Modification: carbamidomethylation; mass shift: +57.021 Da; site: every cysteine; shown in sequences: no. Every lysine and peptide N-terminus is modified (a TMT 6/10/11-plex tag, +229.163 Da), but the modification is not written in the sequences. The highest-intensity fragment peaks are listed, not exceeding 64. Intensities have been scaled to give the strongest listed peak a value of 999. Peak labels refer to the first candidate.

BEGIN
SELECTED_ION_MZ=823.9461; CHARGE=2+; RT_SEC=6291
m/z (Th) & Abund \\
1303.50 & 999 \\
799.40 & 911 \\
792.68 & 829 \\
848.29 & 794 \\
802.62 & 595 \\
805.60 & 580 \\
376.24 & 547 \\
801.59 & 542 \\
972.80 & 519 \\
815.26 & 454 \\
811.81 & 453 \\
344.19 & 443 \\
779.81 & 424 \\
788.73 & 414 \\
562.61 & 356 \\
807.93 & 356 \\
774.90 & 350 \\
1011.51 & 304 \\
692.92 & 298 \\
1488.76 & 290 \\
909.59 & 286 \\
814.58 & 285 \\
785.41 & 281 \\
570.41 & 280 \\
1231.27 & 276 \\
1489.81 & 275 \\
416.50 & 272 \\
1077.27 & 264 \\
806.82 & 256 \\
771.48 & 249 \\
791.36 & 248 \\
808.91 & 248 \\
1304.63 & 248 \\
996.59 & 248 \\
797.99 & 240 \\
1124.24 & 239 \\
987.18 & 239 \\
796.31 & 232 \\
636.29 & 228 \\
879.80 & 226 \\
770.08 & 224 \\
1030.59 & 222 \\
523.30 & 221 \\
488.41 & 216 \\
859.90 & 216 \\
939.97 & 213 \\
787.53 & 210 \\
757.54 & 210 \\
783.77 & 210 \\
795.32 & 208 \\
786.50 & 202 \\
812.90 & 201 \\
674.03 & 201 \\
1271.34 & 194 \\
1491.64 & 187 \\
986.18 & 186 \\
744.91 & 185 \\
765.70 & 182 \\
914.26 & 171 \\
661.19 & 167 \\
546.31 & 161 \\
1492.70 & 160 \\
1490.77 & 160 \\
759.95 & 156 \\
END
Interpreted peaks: b1 at 344.19; y1 at 376.24; y2 at 523.30; b3 at 570.41; y3 at 636.29; y4 at 799.40; p-H2O++ at 815.26; b5 at 848.29; y5 at 914.26; b6 at 1011.51; y8 at 1303.50; y8 13C at 1304.63
Candidates:
1) NPEYDYLFK 99%
Modified residues: only the fixed ones; Elemental formula: C73[13C]8H117N13[15N]2O21; Monoisotopic mass: 1645.8758 Da; Order not fixed by the main ion series: P2-E3

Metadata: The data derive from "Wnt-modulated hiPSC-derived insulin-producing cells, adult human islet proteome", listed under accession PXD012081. The biological source of the sample is Homo sapiens. Conditions of this sample: run type: fraction series; material: hiPSC-derived pancreatic endocrine cells and adult pancreatic islets (mixed in TMT pool); extract: basic pH reversed-phase peptide fraction. Proteins were cut into peptides with trypsin. Precursors were fragmented using CID; instrument: Orbitrap Fusion. Fragment m/z values are accurate only to about 0.5.